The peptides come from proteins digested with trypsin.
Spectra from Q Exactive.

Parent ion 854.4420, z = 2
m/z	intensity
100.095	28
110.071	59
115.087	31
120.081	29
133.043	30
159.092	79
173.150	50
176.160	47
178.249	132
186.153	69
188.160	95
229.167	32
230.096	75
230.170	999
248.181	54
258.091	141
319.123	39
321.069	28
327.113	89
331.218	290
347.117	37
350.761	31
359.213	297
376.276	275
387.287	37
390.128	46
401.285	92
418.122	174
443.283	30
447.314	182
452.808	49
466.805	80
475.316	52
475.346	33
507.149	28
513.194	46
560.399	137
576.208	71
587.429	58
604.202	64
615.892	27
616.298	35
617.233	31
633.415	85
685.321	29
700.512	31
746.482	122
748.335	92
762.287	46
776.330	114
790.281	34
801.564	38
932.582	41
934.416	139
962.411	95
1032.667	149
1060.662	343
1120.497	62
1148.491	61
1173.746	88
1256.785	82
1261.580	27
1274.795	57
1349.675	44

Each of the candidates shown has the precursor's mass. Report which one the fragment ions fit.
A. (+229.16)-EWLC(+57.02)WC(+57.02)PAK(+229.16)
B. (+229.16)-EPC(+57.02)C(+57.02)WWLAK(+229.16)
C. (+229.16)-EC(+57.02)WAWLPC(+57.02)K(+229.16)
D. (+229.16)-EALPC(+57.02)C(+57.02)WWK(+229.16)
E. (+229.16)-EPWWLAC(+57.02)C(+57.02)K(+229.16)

Option B.

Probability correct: 99%
Fragment ions: {"133.04": "C(cam) immonium", "159.09": "W immonium", "230.17": "whole tag", "331.22": "a1+", "359.21": "b1+", "376.28": "y1+", "418.12": "int PC(+57.02)C(+57.02)", "447.31": "y2+", "507.15": "int C(+57.02)C(+57.02)W", "560.40": "y3+", "604.20": "int PC(+57.02)C(+57.02)W", "616.30": "b3+", "746.48": "y4+", "748.34": "a4+", "776.33": "b4+", "790.28": "int PC(+57.02)C(+57.02)WW", "934.42": "a5+", "962.41": "b5+", "1120.50": "a6+", "1148.49": "b6+", "1261.58": "b7+", "1349.68": "y8+"}